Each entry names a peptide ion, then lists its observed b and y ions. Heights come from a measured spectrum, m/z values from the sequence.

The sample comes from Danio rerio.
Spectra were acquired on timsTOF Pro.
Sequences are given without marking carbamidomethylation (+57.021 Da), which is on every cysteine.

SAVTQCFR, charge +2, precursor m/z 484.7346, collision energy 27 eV
m/z: 881.43; Int: 320 <y7>
m/z: 810.39; Int: 115 <y6>
m/z: 794.35; Int: 141 <b7>
m/z: 711.32; Int: 948 <y5>
m/z: 610.28; Int: 999 <y4>
m/z: 482.22; Int: 384 <y3>
m/z: 322.19; Int: 359 <y2>

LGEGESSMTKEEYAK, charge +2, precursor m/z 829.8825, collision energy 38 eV
m/z: 1359.61; Int: 122 <y12>
m/z: 1302.59; Int: 575 <y11>
m/z: 1173.55; Int: 339 <y10>
m/z: 1149.51; Int: 189 <b11>
m/z: 1086.51; Int: 443 <y9>
m/z: 1020.47; Int: 179 <b10>
m/z: 999.48; Int: 584 <y8>
m/z: 892.37; Int: 85 <b9>
m/z: 868.44; Int: 811 <y7>
m/z: 791.32; Int: 537 <b8>
m/z: 767.39; Int: 537 <y6>
m/z: 660.28; Int: 283 <b7>
m/z: 639.30; Int: 999 <y5>
m/z: 573.25; Int: 434 <b6>
m/z: 510.26; Int: 490 <y4>
m/z: 486.22; Int: 122 <b5>
m/z: 381.21; Int: 179 <y3>
m/z: 357.18; Int: 424 <b4>
m/z: 300.16; Int: 519 <b3>
m/z: 218.15; Int: 377 <y2>

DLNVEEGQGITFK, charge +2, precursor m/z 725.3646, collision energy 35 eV
m/z: 1221.61; Int: 301 <y11>
m/z: 1107.57; Int: 427 <y10>
m/z: 1055.50; Int: 156 <b10>
m/z: 1008.50; Int: 554 <y9>
m/z: 942.42; Int: 138 <b9>
m/z: 885.39; Int: 120 <b8>
m/z: 879.46; Int: 325 <y8>
m/z: 757.34; Int: 199 <b7>
m/z: 750.41; Int: 403 <y7>
m/z: 700.31; Int: 138 <b6>
m/z: 693.39; Int: 331 <y6>
m/z: 571.27; Int: 193 <b5>
m/z: 565.33; Int: 367 <y5>
m/z: 508.31; Int: 229 <y4>
m/z: 442.23; Int: 331 <b4>
m/z: 395.23; Int: 331 <y3>
m/z: 343.16; Int: 999 <b3>
m/z: 294.18; Int: 415 <y2>
m/z: 229.12; Int: 367 <b2>

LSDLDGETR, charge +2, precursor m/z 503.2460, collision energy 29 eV
m/z: 892.40; Int: 241 <y8>
m/z: 805.37; Int: 315 <y7>
m/z: 690.34; Int: 179 <y6>
m/z: 577.26; Int: 838 <y5>
m/z: 544.26; Int: 51 <b5>
m/z: 462.23; Int: 999 <y4>
m/z: 405.21; Int: 101 <y3>
m/z: 316.15; Int: 241 <b3>
m/z: 276.17; Int: 226 <y2>

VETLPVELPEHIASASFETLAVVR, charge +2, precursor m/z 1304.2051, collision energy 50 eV
m/z: 1629.86; Int: 92 <y15>
m/z: 1586.84; Int: 224 <b15>
m/z: 1515.81; Int: 102 <b14>
m/z: 1500.82; Int: 326 <y14>
m/z: 1428.77; Int: 347 <b13>
m/z: 1363.76; Int: 428 <y13>
m/z: 1357.74; Int: 418 <b12>
m/z: 1250.67; Int: 938 <y12>
m/z: 1244.65; Int: 540 <b11>
m/z: 1179.64; Int: 92 <y11>
m/z: 1107.59; Int: 112 <b10>
m/z: 1092.60; Int: 204 <y10>
m/z: 1021.57; Int: 438 <y9>
m/z: 978.55; Int: 255 <b9>
m/z: 934.54; Int: 306 <y8>
m/z: 881.50; Int: 347 <b8>
m/z: 787.47; Int: 255 <y7>
m/z: 768.41; Int: 836 <b7>
m/z: 658.42; Int: 530 <y6>
m/z: 639.37; Int: 245 <b6>
m/z: 557.38; Int: 387 <y5>
m/z: 540.30; Int: 255 <b5>
m/z: 444.29; Int: 265 <y4>
m/z: 443.25; Int: 449 <b4>
m/z: 373.26; Int: 999 <y3>
m/z: 330.17; Int: 367 <b3>
m/z: 274.19; Int: 693 <y2>